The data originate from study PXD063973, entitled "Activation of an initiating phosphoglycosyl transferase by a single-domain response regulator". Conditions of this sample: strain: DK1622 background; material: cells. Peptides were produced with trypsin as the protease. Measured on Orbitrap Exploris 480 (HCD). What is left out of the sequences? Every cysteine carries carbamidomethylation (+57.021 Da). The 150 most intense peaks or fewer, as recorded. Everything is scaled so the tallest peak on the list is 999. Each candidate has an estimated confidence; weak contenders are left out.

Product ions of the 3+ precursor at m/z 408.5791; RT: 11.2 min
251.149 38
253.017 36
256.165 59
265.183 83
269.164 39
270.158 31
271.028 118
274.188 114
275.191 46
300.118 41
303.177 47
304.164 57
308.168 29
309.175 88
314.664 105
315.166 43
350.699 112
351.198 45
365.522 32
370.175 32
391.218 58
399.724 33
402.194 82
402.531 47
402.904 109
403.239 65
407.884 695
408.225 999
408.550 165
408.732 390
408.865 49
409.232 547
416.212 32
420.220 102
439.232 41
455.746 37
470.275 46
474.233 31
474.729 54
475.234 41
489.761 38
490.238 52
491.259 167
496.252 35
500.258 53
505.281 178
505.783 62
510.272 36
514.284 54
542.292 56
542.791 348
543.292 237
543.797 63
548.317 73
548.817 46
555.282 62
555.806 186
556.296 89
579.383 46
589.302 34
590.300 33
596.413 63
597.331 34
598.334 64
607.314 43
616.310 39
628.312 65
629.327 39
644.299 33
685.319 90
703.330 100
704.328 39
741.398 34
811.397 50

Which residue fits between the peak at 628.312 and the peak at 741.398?
A residue mass of 113.084, that of leucine or isoleucine (L/I), matches the observed gap of 113.086.

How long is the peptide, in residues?
Residue count: 12.

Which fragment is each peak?
420.22	y4
491.26	y5
628.31	y6
314.66	y6++
741.40	y7
470.28	y9++
548.32	y11++
596.41	b6
474.23	y5-NH3
579.38	b6-NH3
402.90	p-NH3+++
256.17	GVV internal
315.17	y6++ iso1
403.24	p-NH3+++ iso1
548.82	y11++ iso1

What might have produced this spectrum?
KGVVVLHATGSR
P(correct): 0.99
Lower-ranked matches: none in contention

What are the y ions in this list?
y4, y5, y6, y7, y9 and y11.

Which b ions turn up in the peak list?
b6.

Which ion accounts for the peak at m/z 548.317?
The ion at m/z 548.317 is y11++, corresponding to the last 11 residues (GVVVLHATGSR), charge 2+.

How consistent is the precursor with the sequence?
Calculated m/z: 408.5788; error: +0.7 ppm.